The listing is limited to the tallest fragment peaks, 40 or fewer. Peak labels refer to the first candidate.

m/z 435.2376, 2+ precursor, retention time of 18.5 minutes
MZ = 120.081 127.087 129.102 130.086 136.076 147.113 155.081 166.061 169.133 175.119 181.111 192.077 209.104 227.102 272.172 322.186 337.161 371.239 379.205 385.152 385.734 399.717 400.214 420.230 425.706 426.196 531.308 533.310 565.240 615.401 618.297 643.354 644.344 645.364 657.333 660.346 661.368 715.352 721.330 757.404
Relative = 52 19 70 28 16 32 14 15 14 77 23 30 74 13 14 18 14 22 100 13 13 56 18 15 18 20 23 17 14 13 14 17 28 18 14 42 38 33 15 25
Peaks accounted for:
- 147.113: y1
- 420.230: y3
- 533.310: y4
- 661.368: y5
- 399.717: y6++
- 209.104: b2
- 337.161: b3
- 129.102: y1-H2O
- 130.086: y1-NH3
- 644.344: y5-NH3
- 181.111: a2
ID: AHQLC(cam)LK (very high)
Error: +2.0 ppm
Matched intensity: 36%
Backbone bonds with an ion: 5 of 6
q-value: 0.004
Source protein: PDZ and LIM domain protein 3 (PDLIM3, Q53GG5)

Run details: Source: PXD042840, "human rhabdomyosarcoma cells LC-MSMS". Origin (species): Homo sapiens. Cleaved with trypsin. Precursors were fragmented using HCD; instrument: Q Exactive HF.